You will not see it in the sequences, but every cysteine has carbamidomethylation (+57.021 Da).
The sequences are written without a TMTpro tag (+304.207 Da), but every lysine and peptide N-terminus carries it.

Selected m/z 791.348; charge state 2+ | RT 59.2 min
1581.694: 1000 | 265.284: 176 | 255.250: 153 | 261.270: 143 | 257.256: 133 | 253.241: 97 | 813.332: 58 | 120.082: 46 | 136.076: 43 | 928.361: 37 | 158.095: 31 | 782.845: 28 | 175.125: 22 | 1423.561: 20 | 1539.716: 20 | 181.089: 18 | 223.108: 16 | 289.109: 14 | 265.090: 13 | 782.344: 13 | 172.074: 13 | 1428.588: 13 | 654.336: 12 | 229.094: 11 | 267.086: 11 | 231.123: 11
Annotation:
120.082,imm F
136.076,imm Y
158.095,y1-NH3
654.336,b3
782.344,prec-H2O²⁺
782.845,prec-NH3²⁺
813.332,y7
928.361,y8
1581.694,prec
Proposed sequence: SFDDSGNGYCR
P(correct): 60%
Also possible: none of these [40%]
Neutral mass: 1580.681 Da

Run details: Derived from Cricetulus griseus. Proteins were digested with trypsin. The mass spectrometer used for acquisition was timsTOF Pro.